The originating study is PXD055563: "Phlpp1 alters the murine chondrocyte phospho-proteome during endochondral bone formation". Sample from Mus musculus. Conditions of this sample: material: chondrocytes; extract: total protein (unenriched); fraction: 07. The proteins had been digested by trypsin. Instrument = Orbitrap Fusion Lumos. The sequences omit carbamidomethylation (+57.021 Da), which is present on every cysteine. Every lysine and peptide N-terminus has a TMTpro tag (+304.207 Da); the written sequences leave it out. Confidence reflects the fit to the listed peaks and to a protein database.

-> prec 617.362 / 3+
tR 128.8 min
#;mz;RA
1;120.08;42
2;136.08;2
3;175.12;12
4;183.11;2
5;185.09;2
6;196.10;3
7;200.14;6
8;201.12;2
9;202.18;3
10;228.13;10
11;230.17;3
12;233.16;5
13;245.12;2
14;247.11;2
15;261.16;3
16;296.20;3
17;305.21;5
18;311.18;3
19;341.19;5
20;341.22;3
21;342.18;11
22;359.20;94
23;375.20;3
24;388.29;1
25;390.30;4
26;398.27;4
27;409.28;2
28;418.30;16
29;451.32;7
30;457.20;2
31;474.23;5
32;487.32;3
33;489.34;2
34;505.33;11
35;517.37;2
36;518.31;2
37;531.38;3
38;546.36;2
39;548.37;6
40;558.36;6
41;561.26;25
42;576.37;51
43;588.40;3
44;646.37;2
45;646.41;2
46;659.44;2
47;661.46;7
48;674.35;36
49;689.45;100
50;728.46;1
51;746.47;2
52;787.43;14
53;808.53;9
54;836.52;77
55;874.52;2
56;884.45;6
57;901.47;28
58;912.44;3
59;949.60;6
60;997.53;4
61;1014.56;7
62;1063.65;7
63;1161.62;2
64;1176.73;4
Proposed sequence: LSALFINLISDPSR
ID confidence: 99%
Chemical formula: C78[13C]7H141N19[15N]2O24 | Share of listed intensity explained: 92% | Taxon: Mus musculus | Stretches of unproven order: P12-S13
Peak identities: immonium F (120.08), y1 (175.12), int. IS-H2O (183.11), int. PS (185.09), int. IN-CO (200.14), int. IS (201.12), int. IN (228.13), int. LF-CO (233.16), y2-NH3 (245.12), int. LF (261.16), cleaved tag (305.21), y3-H2O (341.19), int. INL (341.22), y3-NH3 (342.18), y3 (359.20), int. FIN (375.20), a1 (390.30), b1 (418.30), y4-NH3 (457.20), y4 (474.23), b2-H2O (487.32), b2 (505.33), a3 (548.37), b3-H2O (558.36), y5 (561.26), b3 (576.37), a4 (661.46), y6 (674.35), b4 (689.45), y7 (787.43), a5 (808.53), b5 (836.52), y8-NH3 (884.45), y8 (901.47), b6 (949.60), y9-NH3 (997.53), y9 (1014.56), b7 (1063.65), y10 (1161.62), b8 (1176.73)